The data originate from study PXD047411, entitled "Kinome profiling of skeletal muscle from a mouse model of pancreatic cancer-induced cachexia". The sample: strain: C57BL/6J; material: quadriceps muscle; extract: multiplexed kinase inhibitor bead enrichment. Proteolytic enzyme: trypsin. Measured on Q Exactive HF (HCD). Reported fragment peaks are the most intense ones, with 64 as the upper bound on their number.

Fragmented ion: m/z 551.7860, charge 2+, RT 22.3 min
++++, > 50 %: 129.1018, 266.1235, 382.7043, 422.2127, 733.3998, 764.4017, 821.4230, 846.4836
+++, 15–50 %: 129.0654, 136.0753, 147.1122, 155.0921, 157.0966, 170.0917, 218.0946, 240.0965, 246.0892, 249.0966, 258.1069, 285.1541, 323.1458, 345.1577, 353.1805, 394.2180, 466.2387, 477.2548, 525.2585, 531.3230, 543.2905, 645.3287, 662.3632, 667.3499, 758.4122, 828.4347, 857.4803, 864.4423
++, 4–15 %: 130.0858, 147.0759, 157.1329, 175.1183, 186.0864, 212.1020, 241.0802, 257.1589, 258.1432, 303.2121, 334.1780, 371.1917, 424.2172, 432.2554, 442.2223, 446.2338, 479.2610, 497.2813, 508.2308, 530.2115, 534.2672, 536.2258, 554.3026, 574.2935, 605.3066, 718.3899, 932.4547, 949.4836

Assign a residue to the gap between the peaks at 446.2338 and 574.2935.
The gap is 128.0597, which matches glutamine (Q), residue mass 128.0586.

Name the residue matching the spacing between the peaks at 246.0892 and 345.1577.
gap=99.0685; residue=valine (V); residue mass=99.0684

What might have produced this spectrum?
NMVLAQNNAK
Confidence in the match: 0.99
Other candidates: nothing close

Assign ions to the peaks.
129.1018 y1-H2O, 218.0946 a2, 246.0892 b2, 758.4122 y7, 645.3287 y6, 345.1577 b3, 857.4803 y8, 147.1122 y1, 446.2338 y4, 130.0858 y1-NH3, 574.2935 y5

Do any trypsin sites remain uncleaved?
No missed cleavages.

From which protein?
Nebulin (Neb, A0A571BF58), residues 1972 to 1981.